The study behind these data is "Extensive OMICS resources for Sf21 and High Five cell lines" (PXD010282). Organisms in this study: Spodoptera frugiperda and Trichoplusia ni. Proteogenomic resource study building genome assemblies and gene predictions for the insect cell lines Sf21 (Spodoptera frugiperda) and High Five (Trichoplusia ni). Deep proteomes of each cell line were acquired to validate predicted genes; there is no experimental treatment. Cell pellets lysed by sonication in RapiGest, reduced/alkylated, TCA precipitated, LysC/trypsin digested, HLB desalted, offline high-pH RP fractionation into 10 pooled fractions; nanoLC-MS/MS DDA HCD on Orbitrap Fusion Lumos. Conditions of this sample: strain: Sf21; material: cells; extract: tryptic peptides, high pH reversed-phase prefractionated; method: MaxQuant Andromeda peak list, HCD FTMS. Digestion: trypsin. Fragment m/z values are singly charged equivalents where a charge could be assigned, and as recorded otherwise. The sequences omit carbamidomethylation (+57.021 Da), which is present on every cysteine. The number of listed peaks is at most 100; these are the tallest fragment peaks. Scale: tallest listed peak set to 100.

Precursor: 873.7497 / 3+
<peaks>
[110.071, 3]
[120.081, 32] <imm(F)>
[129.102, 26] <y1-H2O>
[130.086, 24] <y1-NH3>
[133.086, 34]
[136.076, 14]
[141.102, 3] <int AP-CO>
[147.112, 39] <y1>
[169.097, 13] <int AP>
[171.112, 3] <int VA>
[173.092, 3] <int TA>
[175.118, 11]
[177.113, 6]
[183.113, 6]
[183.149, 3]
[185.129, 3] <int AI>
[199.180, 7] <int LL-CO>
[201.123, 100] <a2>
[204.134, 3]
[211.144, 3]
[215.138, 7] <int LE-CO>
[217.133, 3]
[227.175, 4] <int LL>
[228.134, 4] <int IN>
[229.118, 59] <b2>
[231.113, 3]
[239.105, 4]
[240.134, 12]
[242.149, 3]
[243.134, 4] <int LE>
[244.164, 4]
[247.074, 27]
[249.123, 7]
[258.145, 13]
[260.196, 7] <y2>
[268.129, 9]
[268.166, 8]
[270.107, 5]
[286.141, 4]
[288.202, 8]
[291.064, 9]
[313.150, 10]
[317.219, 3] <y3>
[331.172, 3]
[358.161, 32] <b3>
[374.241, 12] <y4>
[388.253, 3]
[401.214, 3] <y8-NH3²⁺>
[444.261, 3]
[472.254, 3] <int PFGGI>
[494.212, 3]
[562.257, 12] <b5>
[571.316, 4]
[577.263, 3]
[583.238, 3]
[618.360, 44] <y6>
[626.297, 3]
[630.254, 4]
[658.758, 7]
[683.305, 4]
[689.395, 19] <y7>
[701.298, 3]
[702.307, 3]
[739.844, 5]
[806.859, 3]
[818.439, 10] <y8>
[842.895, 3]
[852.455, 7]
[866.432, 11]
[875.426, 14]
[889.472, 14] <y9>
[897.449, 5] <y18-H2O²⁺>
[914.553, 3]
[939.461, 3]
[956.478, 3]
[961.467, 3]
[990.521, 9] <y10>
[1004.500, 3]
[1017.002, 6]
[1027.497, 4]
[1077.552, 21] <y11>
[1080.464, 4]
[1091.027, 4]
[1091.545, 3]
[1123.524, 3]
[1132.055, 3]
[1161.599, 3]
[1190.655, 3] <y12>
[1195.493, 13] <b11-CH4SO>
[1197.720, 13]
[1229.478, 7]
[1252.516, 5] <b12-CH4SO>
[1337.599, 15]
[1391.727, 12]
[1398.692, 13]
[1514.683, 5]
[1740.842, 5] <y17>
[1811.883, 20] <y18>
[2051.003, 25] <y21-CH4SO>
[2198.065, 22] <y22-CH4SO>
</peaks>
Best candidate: DLEFGM(ox)VAINDGLLSTAEAPFGGIK and a calcium ion in place of two protons (+37.947 Da), position not fixed by the fragments
How sure: 0.90
Neutral mass: 2618.227 Da